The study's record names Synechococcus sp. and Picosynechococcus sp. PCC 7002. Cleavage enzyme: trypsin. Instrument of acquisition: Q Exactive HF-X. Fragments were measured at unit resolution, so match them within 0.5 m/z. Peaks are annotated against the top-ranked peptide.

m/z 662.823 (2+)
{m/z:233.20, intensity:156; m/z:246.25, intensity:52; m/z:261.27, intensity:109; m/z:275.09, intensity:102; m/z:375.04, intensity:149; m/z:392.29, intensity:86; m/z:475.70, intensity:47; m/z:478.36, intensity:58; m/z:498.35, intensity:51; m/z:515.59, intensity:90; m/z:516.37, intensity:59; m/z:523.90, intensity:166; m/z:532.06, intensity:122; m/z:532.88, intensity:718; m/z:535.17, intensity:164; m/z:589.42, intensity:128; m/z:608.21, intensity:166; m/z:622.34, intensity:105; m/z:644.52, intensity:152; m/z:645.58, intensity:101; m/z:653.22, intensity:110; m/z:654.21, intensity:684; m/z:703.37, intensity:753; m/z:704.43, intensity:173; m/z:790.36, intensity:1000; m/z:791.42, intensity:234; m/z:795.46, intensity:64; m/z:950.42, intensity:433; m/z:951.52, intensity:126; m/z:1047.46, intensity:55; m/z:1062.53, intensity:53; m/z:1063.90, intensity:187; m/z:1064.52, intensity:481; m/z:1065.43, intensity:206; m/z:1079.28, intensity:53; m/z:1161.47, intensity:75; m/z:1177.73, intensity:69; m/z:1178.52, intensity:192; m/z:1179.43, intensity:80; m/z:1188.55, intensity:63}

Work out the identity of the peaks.
  246.25 y2+ +VK
  703.37 y6+
  790.36 y7+ +S
  950.42 y8+ +C(cam)
  475.70 y8++
  1064.52 y9+ +N
  532.88 y9++
  1177.73 y10+ +L
  589.42 y10++
  261.27 b2+ +FL
  535.17 b4+ +NC(cam)
  622.34 b5+ +S
  1178.52 b10+
  1047.46 y9-NH3+
  523.90 y9-H2O++
  1062.53 b9-NH3+
  1161.47 b10-NH3+
  233.20 a2+
  654.21 precursor-H2O++
  704.43 y6+ isotope
  791.42 y7+ isotope
  951.52 y8+ isotope
  1065.43 y9+ isotope
  1179.43 b10+ isotope

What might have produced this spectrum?
FLNC(cam)SPTC(cam)VVK
Assignment confidence: confident
Other contenders: none close

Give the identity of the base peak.
The annotation at m/z 790.36 is y7+, which stands for the last 7 residues (SPTCVVK), charge 1+.

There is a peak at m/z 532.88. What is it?
Identity of m/z 532.88: y9++ - the last 9 residues (NCSPTCVVK), charge 2+.